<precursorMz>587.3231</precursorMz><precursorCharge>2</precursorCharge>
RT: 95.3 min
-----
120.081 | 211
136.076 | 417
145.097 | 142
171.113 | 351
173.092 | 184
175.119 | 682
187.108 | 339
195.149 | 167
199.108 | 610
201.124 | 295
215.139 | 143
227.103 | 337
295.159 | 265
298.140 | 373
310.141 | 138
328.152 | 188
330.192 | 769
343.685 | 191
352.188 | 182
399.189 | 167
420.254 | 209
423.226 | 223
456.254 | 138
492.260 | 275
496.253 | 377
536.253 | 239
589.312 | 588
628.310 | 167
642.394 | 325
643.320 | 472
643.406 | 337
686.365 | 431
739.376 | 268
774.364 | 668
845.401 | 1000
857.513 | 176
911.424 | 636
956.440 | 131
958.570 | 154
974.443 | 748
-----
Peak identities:
  145.097 a2
  173.092 b2
  175.119 y1
Ranked matches:
1. TAATLVAGQWR	60%
Probable co-eluting peptide: TPEAMFSYAR, 2+, precursor 586.77. Ions: b2 199.108, b3 328.152, b4 399.189, y4 496.253, y5 643.320, y6 774.364, y7 845.401, y8 974.443

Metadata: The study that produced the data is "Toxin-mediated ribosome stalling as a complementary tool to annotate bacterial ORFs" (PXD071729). Source organism: Mycobacterium tuberculosis H37Rv. Enzymatic digestion was performed using trypsin. Tandem mass spectra were obtained on Orbitrap Eclipse.